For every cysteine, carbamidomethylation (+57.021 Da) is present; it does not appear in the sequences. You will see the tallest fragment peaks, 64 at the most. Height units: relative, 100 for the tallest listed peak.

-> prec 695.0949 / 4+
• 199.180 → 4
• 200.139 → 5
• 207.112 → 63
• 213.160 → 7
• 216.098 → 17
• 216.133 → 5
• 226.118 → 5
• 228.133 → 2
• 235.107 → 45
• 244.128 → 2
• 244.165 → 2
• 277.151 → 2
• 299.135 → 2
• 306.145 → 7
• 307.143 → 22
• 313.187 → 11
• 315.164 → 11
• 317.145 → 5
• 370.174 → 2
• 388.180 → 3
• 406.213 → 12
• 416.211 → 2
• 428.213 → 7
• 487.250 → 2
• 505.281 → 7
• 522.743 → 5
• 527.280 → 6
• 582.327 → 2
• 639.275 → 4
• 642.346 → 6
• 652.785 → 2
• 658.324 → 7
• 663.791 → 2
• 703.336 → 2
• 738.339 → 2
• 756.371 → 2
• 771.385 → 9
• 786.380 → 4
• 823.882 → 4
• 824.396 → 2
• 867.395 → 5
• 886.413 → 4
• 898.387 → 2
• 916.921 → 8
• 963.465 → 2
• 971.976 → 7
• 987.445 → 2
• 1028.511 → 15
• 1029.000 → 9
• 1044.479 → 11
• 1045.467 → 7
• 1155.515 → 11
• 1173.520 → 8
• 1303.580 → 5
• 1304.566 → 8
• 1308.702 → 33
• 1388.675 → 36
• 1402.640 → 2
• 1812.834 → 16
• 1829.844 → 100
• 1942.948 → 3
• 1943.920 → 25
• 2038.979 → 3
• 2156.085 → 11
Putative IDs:
1. YAATSQVLLPSKDVMQ[+0.9840]GTDEHVVCK 95%
Chemical formula: C119H193N31O41S2; Calculated monoisotopic mass: 2776.3412 Da; Intensity explained: 61%; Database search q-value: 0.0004; Organism: Homo sapiens; Neutral mass: 2776.350 Da; Order not fixed by the main ion series: Y1-A2, T4-Q6, L9-P10, K12-V14, C24-K25
Labelled peaks:
* 207.112 = a2
* 235.107 = b2
* 1943.920 = y17
* 307.143 = y2
* 216.098 = int SQ
* 1812.834 = y16-H2O
* 406.213 = y3
* 1155.515 = y10-H2O
* 2156.085 = y19
* 315.164 = int SQV
* 1044.479 = y9
* 313.187 = int PSK
* 771.385 = y6
* 1029.000 = y18^2
* 1304.566 = y11
* 1173.520 = y10
* 505.281 = y4
* 213.160 = int VL
* 306.145 = b3
* 428.213 = int PSKD
* 658.324 = int PSKDVM
* 527.280 = int PSKDV
* 642.346 = y5
* 522.743 = y9^2
* 216.133 = int SK
* 200.139 = int QV-CO
* 867.395 = y15^2
* 317.145 = int TSQ
* 823.882 = y14^2
* 886.413 = y7
* 388.180 = int ATSQ
* 2038.979 = y18-H2O
* 652.785 = y11^2
* 299.135 = int TSQ-H2O
* 228.133 = int QV
* 987.445 = y8
* 244.128 = int KD
* 963.465 = y17-H2O^2
* 703.336 = b7-H2O
* 416.211 = int TSQV

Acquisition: Taxon: Homo sapiens. Proteins were proteolysed with trypsin. These spectra were measured on Q Exactive. Note that fragments of known charge are reported as if singly charged.